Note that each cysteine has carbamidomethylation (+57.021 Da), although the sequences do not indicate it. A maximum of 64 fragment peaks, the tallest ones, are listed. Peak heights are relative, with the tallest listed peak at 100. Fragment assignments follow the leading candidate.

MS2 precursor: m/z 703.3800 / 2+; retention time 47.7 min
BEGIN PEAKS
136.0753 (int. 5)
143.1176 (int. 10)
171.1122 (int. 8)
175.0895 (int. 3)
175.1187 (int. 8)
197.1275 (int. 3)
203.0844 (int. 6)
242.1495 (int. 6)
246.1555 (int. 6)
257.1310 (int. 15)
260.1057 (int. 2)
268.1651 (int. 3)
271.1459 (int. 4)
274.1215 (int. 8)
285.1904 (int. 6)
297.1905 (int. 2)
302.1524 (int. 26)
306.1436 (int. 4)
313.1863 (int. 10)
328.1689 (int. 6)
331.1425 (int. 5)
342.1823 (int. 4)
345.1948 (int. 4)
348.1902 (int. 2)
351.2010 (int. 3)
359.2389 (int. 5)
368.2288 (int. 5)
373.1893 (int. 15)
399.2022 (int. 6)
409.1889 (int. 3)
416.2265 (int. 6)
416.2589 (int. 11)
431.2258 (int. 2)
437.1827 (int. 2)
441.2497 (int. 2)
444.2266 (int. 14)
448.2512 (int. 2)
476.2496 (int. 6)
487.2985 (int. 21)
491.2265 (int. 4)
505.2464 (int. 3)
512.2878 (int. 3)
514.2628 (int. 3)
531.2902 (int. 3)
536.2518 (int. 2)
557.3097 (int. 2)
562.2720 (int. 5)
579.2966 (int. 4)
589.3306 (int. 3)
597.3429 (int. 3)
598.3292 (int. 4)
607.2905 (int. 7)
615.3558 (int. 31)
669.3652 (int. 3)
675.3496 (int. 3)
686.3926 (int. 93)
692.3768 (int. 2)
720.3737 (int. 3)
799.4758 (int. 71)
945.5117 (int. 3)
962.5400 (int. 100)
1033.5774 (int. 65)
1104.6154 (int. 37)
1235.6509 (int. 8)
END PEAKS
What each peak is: {"175.1187": "y1", "246.1555": "y2", "359.2389": "y3", "416.2589": "y4", "487.2985": "y5", "615.3558": "y6", "686.3926": "y7", "799.4758": "y8", "962.5400": "y9", "1033.5774": "y10", "1104.6154": "y11", "1235.6509": "y12", "171.1122": "b2", "302.1524": "b3", "373.1893": "b4", "444.2266": "b5", "607.2905": "b6", "720.3737": "b7", "598.3292": "y6-NH3", "669.3652": "y7-NH3", "945.5117": "y9-NH3", "143.1176": "a2", "345.1948": "a4", "579.2966": "a6", "692.3768": "a7", "175.0895": "MA-CO internal", "203.0844": "MA internal", "242.1495": "AGL internal", "274.1215": "MAA internal", "306.1436": "AAY internal", "313.1863": "LAQ internal", "348.1902": "AYL internal", "437.1827": "MAAY internal", "476.2496": "YLAQ internal", "136.0753": "imm Y"}
Proposed peptides:
* GLMAAYLAQAGLAR: 90%
Mods: none; Calculated mass: 1404.7548 Da; Matched intensity: 84%; Bond coverage: 12 of 13; From protein: Collectin-11 (COLEC11, Q9BWP8); Location: 187-200; Species: Homo sapiens; Measured neutral mass: 1404.745 Da; Residues whose order the peaks leave open: G1-L2

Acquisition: Species sampled: Homo sapiens. Note that fragmentation was by HCD.